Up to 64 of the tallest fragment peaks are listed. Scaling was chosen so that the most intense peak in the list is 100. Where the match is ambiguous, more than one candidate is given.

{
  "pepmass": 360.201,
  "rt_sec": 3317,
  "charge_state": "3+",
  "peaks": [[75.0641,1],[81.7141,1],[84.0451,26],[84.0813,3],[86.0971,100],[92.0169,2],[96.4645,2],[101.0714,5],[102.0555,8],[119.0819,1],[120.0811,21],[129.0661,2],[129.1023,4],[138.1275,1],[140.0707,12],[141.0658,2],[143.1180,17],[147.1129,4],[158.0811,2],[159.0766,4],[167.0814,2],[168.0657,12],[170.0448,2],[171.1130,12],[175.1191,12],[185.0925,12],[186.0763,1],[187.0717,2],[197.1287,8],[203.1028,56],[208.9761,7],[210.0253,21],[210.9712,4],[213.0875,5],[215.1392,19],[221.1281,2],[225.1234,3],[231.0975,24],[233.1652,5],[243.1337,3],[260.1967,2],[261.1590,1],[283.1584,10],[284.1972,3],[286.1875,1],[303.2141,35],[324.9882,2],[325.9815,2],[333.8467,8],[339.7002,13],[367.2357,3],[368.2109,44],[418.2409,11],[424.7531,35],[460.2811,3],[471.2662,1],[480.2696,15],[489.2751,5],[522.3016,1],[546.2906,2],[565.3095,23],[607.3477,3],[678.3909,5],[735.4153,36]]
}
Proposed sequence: TEIGLFDKR
Conf.: very high, 99%
Molecular formula: C48H79N13O15
Theoretical neutral mass: 1077.5819 Da
Bond coverage: 8 of 8
Annotation:
* 175.1191 = y1+
* 303.2141 = y2+
* 418.2409 = y3+
* 565.3095 = y4+
* 283.1584 = y4++
* 678.3909 = y5+
* 339.7002 = y5++
* 735.4153 = y6+
* 368.2109 = y6++
* 424.7531 = y7++
* 489.2751 = y8++
* 231.0975 = b2+
* 286.1875 = y2-NH3+
* 480.2696 = y8-H2O++
* 213.0875 = b2-H2O+
* 203.1028 = a2+
* 143.1180 = int IG-CO
* 171.1130 = int IG
* 215.1392 = int EI-CO
* 225.1234 = int EI-H2O
* 233.1652 = int LF-CO
* 243.1337 = int EI
* 261.1590 = int LF
* 284.1972 = int IGL
* 84.0451 = E-H2O immonium
* 84.0813 = K-NH3 immonium
* 86.0971 = L/I immonium
* 102.0555 = E immonium
* 120.0811 = F immonium

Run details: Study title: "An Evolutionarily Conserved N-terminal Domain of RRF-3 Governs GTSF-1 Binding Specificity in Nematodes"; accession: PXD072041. Organisms in this study: Caenorhabditis briggsae and Pristionchus pacificus. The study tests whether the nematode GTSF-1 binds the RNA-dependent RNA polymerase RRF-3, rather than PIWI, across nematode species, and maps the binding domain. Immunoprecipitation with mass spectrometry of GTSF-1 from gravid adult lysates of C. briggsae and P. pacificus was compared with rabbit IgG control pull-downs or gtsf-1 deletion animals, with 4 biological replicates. Sample details: material: whole animals (gravid adults); genotype: wild type; treatment: IgG control (rabbit IgG); time: adult; extract: immunoprecipitation. The protein sample was treated with trypsin for digestion. The measurements used Q Exactive Plus as the mass spectrometer and HCD for fragmentation.